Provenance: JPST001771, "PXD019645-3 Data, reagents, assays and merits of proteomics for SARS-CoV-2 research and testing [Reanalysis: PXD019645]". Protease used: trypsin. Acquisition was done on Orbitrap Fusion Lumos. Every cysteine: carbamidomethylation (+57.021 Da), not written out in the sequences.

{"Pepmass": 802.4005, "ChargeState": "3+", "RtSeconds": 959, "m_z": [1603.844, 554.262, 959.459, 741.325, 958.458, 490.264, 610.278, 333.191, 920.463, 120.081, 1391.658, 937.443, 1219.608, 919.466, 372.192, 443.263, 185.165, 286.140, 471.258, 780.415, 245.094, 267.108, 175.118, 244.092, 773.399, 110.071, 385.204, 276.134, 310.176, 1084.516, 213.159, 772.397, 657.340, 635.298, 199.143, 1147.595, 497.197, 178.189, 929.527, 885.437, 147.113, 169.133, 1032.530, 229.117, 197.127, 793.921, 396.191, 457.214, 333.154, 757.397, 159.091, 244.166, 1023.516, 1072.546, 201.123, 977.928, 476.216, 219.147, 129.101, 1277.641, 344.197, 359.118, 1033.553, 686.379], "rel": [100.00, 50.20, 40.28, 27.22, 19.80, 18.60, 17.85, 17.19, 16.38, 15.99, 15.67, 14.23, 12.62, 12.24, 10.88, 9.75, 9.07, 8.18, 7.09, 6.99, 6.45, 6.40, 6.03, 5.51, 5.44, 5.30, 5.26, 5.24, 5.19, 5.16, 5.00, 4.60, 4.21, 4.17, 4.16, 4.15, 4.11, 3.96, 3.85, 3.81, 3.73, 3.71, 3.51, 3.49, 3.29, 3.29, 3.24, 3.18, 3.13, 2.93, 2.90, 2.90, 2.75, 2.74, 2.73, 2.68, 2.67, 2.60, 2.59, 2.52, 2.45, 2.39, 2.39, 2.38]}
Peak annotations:
147.113  y1
310.176  y2
457.214  y3
554.262  y4
1023.516  y8
267.108  b2
497.197  b4
610.278  b5
741.325  b6
937.443  b8
1084.516  b9
635.298  b11^2
129.101  y1-18
490.264  y4-64
333.154  int. FQG
344.197  int. PVF
110.071  imm(H)
120.081  imm(F)
Candidates:
1. HETEIMPVFQGLNELIPM[+15.9949]YK (confidence 99%)
Formula: C109H169N25O32S2
Theoretical neutral mass: 2404.1807 Da
Precursor mass error: -0.4 ppm
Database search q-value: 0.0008
Order not fixed by the main ion series: H1-E2, T3-E4, P7-V8, Q10-G11, N13-I16